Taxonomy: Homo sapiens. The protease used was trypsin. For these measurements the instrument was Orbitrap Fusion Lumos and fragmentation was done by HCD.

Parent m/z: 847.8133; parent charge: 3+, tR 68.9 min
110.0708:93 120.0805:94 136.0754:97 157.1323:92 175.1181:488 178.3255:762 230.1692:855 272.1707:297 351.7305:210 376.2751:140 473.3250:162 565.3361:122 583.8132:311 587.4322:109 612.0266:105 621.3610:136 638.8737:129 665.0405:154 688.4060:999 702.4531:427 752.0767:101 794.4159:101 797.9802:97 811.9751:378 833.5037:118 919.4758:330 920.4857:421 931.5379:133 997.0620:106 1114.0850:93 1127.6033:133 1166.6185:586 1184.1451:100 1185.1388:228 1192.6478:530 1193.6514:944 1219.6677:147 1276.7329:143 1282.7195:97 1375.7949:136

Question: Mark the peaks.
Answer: y1 (175.1181), y8 (919.4758), y9 (1276.7329), y9^2 (638.8737), y10 (1375.7949), y10^2 (688.4060), y13^2 (920.4857), b1 (587.4322), b2 (702.4531), b2^2 (351.7305), b5 (1166.6185), b5^2 (583.8132), b7^2 (811.9751), b10^2 (931.5379), b11^2 (997.0620), b13^2 (1127.6033), b14^2 (1184.1451), immonium F (120.0805), immonium Y (136.0754), whole tag (230.1692)

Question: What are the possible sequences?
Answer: (tmt)-K(tmt)DWYDVK(tmt)APAMFNIR
Confidence: near certain, 99%